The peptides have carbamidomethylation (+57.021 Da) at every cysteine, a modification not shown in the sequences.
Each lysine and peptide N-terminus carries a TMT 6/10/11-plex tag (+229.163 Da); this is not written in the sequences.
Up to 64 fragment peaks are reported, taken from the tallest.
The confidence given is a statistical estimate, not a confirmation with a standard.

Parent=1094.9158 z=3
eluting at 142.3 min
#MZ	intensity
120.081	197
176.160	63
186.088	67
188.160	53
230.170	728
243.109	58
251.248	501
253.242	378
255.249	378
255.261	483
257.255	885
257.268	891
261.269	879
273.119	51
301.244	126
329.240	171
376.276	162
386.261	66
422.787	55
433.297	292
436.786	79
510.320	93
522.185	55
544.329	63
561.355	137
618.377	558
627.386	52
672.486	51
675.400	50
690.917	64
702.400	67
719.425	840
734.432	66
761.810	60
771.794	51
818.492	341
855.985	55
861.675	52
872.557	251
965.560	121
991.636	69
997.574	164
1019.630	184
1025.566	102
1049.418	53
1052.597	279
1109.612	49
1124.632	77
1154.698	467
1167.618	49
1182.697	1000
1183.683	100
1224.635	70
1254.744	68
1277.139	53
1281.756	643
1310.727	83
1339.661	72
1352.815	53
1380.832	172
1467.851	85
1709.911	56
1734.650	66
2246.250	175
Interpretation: VGKEFYVVSGQGSFDGDSFVTGQGK
Certainty: 0.99
Chemical formula: C140[13C]12H231N32[15N]3O45; Precursor error: +2.4 ppm; Matched intensity: 56%; Bond coverage: 19 of 24; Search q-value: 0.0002; Measured neutral mass: 3281.726 Da; Order not shown by the fragments: K3-E4, G10-F14
Matched peaks:
immonium F: 120.081
GQ internal: 186.088
intact tag: 230.170
GQG internal: 243.109
SGQ internal: 273.119
a1: 301.244
b1: 329.240
y1: 376.276
b2: 386.261
y2: 433.297
b4^2: 436.786
b5^2: 510.320
y3-17: 544.329
y3: 561.355
y4: 618.377
b8^2: 690.917
y5-17: 702.400
y5: 719.425
b9^2: 734.432
y6: 818.492
b4: 872.557
y7: 965.560
a5: 991.636
b5: 1019.630
y8: 1052.597
a6: 1154.698
y9: 1167.618
b6: 1182.697
y10: 1224.635
b7: 1281.756
y11: 1339.661
b8: 1380.832
b9: 1467.851

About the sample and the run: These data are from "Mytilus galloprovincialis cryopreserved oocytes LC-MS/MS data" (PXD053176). The analysed material came from Mytilus galloprovincialis. Sample conditions: material: oocytes; multiplexed conditions: seawater control, DMSO 1.5 M, ethylene glycol 1.5 M, each cryoprotectant with flash freezing or monitored slow freezing; fraction: 6. For digestion, trypsin was used. Acquisition instrument: LTQ Orbitrap Elite.